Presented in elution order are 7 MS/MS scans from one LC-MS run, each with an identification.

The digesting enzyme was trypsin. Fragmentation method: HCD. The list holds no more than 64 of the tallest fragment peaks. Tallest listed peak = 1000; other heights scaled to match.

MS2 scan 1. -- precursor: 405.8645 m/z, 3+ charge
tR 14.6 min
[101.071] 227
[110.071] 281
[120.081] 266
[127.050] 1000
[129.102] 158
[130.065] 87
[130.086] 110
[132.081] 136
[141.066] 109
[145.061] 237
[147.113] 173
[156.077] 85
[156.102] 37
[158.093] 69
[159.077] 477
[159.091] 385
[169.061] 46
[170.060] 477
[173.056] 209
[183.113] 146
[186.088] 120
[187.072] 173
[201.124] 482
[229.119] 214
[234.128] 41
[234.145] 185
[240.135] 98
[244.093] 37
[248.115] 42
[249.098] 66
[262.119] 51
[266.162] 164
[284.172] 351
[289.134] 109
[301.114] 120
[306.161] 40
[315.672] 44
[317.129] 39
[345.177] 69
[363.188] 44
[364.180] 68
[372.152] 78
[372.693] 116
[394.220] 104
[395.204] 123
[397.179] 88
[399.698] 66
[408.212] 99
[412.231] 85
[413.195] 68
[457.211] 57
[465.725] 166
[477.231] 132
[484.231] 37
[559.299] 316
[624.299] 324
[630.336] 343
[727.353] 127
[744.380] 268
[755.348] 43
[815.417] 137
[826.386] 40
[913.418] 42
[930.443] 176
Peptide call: GDIDANAFQHK
Match probability: 99%
Runners-up: none
Peaks accounted for: immonium Q at 101.071; immonium H at 110.071; immonium F at 120.081; y1-H2O at 129.102; y1-NH3 at 130.086; a2 at 145.061; y1 at 147.113; b2 at 173.056; y2-H2O at 266.162; y2 at 284.172; internal DAN at 301.114; y5²⁺ at 315.672; y6-NH3²⁺ at 364.180; internal DANA at 372.152; y6²⁺ at 372.693; y3-H2O at 394.220; y3-NH3 at 395.204; y7-NH3²⁺ at 399.698; y7²⁺ at 408.212; y3 at 412.231; internal FQH at 413.195; y8-NH3²⁺ at 457.211; y8²⁺ at 465.725; internal AFQH at 484.231; y4 at 559.299; y5 at 630.336; y6-NH3 at 727.353; y6 at 744.380; y7 at 815.417; y8-NH3 at 913.418; y8 at 930.443

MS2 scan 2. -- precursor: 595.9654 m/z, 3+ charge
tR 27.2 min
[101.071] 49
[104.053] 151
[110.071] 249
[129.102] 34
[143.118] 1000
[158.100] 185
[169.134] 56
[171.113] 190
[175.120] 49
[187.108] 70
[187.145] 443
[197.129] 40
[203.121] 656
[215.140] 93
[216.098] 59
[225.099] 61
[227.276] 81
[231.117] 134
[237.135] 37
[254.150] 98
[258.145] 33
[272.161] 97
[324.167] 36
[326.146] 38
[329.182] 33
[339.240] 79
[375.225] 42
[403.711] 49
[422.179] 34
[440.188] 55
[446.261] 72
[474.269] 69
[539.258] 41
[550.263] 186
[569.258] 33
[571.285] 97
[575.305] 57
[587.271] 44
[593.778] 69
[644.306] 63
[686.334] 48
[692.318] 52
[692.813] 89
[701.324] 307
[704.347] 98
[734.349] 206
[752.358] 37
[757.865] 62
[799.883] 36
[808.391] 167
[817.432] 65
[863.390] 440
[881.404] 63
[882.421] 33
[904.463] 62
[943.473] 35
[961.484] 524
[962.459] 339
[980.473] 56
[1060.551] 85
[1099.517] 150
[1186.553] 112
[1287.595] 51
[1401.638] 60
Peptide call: GITINTSHVEYD(-h2o)TPTR
Match probability: 85%
Runners-up: none
Peaks accounted for: immonium H at 110.071; a2 at 143.118; b2 at 171.113; y1 at 175.120; internal IT-CO at 187.145; internal IT-H2O at 197.129; internal IT at 215.140; internal NT at 216.098; internal SH at 225.099; internal HV at 237.135; b3-H2O at 254.150; b3 at 272.161; internal SHV at 324.167; internal TSH at 326.146; internal TIN at 329.182; b8-H2O²⁺ at 403.711; internal NTSH at 440.188; y4 at 474.269; y9²⁺ at 550.263; y5 at 571.285; y10²⁺ at 593.778; y11²⁺ at 644.306; y12-H2O²⁺ at 692.318; y12-NH3²⁺ at 692.813; y12²⁺ at 701.324; y6 at 734.349; y13²⁺ at 757.865; y14-NH3²⁺ at 799.883; y14²⁺ at 808.391; y7 at 863.390; y8 at 962.459; y9 at 1099.517; y10 at 1186.553; y11 at 1287.595; y12 at 1401.638

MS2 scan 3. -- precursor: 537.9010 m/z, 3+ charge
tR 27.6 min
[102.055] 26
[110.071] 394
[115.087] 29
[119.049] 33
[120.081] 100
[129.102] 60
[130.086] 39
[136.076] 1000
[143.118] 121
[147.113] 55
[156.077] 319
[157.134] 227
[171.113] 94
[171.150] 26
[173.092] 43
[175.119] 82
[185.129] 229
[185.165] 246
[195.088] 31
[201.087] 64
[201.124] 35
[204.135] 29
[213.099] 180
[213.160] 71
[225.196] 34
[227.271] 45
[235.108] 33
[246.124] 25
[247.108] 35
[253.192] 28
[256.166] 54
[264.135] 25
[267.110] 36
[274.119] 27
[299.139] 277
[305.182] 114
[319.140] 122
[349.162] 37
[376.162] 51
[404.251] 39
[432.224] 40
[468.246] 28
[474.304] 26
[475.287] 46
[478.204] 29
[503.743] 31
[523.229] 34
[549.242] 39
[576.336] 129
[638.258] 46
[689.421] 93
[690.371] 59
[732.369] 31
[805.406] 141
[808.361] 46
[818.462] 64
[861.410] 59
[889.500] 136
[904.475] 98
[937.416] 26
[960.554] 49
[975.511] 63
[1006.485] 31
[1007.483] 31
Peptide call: YYPNHEAVDFYGH
Match probability: 95%
Runners-up: none
Peaks accounted for: immonium E at 102.055; immonium H at 110.071; immonium F at 120.081; immonium Y at 136.076; internal AV-CO at 143.118; y1 at 156.077; internal AV at 171.113; internal EA-CO at 173.092; y2-H2O at 195.088; internal EA at 201.087; y2 at 213.099; internal HE at 267.110; a2 at 299.139; internal PNH at 349.162; y3 at 376.162; internal PNHE at 478.204; y4 at 523.229; internal PNHEA at 549.242; y5 at 638.258; y7 at 808.361

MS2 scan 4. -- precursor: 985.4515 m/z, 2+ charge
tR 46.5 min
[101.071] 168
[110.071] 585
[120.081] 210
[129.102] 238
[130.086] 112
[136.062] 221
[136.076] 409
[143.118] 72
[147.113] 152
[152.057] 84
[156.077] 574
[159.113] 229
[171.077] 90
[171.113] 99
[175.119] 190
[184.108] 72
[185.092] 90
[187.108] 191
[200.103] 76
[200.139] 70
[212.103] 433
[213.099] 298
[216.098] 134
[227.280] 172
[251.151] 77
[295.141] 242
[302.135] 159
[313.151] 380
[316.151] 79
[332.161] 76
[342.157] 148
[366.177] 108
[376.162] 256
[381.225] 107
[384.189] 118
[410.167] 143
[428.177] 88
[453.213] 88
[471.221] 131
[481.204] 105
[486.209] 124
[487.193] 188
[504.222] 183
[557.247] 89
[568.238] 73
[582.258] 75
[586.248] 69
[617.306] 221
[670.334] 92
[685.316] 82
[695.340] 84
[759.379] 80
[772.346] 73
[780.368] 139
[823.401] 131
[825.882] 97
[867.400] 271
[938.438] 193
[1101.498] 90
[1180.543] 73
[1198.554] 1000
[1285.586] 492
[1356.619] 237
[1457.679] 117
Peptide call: SVDPNTASPYASYLQYGH
Match probability: 99%
Runners-up: none
Peaks accounted for: immonium Q at 101.071; immonium H at 110.071; immonium Y at 136.076; y1 at 156.077; a2 at 159.113; internal PN-CO at 184.108; internal SP at 185.092; b2 at 187.108; internal PN at 212.103; y2 at 213.099; internal NT at 216.098; internal PNT-H2O at 295.141; b3 at 302.135; internal PNT at 313.151; internal PYA at 332.161; y3 at 376.162; internal PNTA at 384.189; internal DPNT at 428.177; internal PNTAS at 471.221; y4-H2O at 486.209; y4-NH3 at 487.193; y4 at 504.222; internal PYASY at 582.258; y5 at 617.306; b7 at 685.316; internal PYASYL at 695.340; b8 at 772.346; y6 at 780.368; y15-H2O²⁺ at 825.882; y7 at 867.400; y8 at 938.438; y9 at 1101.498; y10-H2O at 1180.543; y10 at 1198.554; y11 at 1285.586; y12 at 1356.619; y13 at 1457.679

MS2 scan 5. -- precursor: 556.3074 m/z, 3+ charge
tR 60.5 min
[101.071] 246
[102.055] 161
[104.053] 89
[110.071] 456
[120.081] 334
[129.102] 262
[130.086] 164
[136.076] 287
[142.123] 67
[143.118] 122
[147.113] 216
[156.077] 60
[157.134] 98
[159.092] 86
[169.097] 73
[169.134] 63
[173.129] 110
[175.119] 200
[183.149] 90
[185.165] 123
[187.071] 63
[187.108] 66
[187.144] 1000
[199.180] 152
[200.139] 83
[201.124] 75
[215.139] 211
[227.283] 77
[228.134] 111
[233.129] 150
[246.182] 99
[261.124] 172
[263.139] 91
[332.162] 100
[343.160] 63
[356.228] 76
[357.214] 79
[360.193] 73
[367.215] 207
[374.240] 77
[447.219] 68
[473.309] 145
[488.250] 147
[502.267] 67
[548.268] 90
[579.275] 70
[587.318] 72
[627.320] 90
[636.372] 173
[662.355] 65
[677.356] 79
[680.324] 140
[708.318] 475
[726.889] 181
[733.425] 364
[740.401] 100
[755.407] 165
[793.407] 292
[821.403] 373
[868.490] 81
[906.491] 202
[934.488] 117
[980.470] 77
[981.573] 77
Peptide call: TIVDQELLPYVQVK with a sodium ion in place of a proton (+21.982 Da) (unlocalised)
Match probability: 90%
Runners-up: none
Peaks accounted for: immonium Q at 101.071; y1-H2O at 129.102; y1-NH3 at 130.086; immonium Y at 136.076; y1 at 147.113; a2 at 187.144; internal VQ-CO at 200.139; b2 at 215.139; internal VQ at 228.134; internal PY-CO at 233.129; y2 at 246.182; internal PY at 261.124; internal YV at 263.139; internal VDQ at 343.160; y3-H2O at 356.228; y3-NH3 at 357.214; internal PYV at 360.193; y6²⁺ at 367.215; y3 at 374.240; y4 at 473.309; internal PYVQ at 488.250; internal PYVQV at 587.318; y5 at 636.372; y11²⁺ at 677.356; a6 at 680.324; b6 at 708.318; y12²⁺ at 726.889; y6 at 733.425; a7 at 793.407; b7 at 821.403; a8 at 906.491; b8 at 934.488

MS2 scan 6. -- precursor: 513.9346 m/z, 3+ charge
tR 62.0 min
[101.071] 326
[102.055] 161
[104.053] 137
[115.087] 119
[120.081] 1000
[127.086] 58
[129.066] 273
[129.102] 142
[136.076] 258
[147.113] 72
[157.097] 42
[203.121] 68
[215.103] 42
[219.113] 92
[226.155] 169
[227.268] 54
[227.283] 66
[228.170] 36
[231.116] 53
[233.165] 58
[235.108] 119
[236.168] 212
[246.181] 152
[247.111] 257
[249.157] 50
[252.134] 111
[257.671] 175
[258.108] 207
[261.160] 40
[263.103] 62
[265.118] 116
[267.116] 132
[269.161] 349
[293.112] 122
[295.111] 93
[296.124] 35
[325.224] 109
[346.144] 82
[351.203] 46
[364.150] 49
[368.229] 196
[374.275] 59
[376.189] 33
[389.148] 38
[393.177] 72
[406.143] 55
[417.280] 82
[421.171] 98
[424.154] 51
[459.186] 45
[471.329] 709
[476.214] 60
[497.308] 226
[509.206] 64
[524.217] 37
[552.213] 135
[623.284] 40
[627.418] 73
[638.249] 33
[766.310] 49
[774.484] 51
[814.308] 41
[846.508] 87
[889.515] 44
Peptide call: GAEYMVDFLPK(carb)VK
Match probability: 85%
Runners-up: none
Peaks accounted for: a2 at 101.071; immonium E at 102.055; immonium M at 104.053; immonium F at 120.081; b2 at 129.066; y1-H2O at 129.102; immonium Y at 136.076; y1 at 147.113; internal MV-CO at 203.121; internal VD at 215.103; y2-H2O at 228.170; internal MV at 231.116; internal FL-CO at 233.165; internal DF-CO at 235.108; y2 at 246.181; y4-NH3²⁺ at 249.157; y4²⁺ at 257.671; b3 at 258.108; internal FL at 261.160; internal DF at 263.103; internal EY-CO at 265.118; internal YM-CO at 267.116; internal PK(carb) at 269.161; internal EY at 293.112; internal YM at 295.111; internal MVD at 346.144; internal AEY at 364.150; internal PK(carb)V at 368.229; internal DFL at 376.189; a4 at 393.177; internal EYM-H2O at 406.143; y3 at 417.280; b4 at 421.171; internal EYM at 424.154; y4-NH3 at 497.308; internal YMVD at 509.206; a5 at 524.217; b5 at 552.213; y5 at 627.418; b7 at 766.310; y6 at 774.484; y7 at 889.515

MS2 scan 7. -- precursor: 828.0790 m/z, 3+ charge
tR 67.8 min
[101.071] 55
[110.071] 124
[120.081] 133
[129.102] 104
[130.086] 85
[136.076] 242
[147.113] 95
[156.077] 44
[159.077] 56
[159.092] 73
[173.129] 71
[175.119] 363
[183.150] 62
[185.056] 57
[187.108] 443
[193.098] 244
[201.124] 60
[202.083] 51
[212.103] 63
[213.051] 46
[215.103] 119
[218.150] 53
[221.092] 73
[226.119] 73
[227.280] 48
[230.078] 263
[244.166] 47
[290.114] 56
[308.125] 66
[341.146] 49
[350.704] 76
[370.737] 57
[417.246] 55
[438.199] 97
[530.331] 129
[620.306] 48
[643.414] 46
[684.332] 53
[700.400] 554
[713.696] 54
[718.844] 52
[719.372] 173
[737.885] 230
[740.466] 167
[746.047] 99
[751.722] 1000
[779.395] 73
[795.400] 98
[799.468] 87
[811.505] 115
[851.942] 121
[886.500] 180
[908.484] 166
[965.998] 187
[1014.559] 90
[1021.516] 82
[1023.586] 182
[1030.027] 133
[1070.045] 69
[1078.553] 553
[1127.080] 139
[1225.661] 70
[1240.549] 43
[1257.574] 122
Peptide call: DNPPQDLIDLNPNQSVPTLVDR and a sodium ion in place of a proton (+21.982 Da), position not fixed by the fragments
Match probability: 90%
Runners-up: none
Peaks accounted for: immonium Q at 101.071; y1 at 175.119; internal SV at 187.108; a2 at 202.083; internal NP at 212.103; b2-NH3 at 213.051; internal VD at 215.103; internal PQ at 226.119; b2 at 230.078; internal PQD at 341.146; y6²⁺ at 350.704; internal PPQD at 438.199; y6 at 700.400; y19³⁺ at 719.372; y20³⁺ at 751.722; y14²⁺ at 795.400; y7 at 799.468; y15²⁺ at 851.942; y8 at 886.500; y16²⁺ at 908.484; y17²⁺ at 965.998; y9 at 1014.559; y18-NH3²⁺ at 1021.516; y18²⁺ at 1030.027; y19-NH3²⁺ at 1070.045; y19²⁺ at 1078.553; y20²⁺ at 1127.080; y11 at 1225.661; b11-NH3 at 1240.549; b11 at 1257.574